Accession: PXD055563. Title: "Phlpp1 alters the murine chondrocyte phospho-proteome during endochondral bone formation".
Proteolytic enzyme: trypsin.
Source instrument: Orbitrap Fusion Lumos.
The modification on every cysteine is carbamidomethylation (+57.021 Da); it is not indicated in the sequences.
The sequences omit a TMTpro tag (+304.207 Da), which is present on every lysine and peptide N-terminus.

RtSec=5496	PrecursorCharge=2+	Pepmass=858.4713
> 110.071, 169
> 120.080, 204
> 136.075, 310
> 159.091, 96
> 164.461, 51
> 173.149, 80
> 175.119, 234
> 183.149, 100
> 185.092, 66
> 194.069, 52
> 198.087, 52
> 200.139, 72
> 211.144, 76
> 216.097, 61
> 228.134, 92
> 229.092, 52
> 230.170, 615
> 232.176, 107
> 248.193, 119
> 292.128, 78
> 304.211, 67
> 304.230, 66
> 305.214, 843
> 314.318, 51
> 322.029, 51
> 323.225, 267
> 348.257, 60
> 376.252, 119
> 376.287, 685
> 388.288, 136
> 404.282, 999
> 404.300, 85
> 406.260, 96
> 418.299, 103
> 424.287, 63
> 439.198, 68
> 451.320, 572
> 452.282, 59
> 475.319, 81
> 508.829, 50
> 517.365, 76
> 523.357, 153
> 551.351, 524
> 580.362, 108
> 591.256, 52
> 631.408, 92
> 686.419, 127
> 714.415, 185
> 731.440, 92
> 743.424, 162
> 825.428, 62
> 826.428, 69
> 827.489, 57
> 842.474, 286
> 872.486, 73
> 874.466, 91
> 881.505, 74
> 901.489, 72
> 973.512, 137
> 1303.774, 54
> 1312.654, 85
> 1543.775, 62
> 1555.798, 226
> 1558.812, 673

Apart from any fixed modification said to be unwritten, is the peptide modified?
No, none.

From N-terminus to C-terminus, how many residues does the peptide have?
Peptide length = 8 residues.

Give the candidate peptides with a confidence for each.
  VFYQMYEK (prob. 99%)

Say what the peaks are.
120.080 -> Imm-F, 136.075 -> Imm-Y, 292.128 -> YQ internal, 305.214 -> cleaved tag, 376.287 -> a1, 404.282 -> b1, 439.198 -> FYQ internal, 451.320 -> y1, 523.357 -> a2, 551.351 -> b2, 580.362 -> y2, 686.419 -> a3, 714.415 -> b3, 743.424 -> y3, 842.474 -> b4, 874.466 -> y4, 973.512 -> b5, 1312.654 -> y7

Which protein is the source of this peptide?
Isoleucine--tRNA ligase, mitochondrial (Iars2, Q8BIJ6), residues 226 to 233.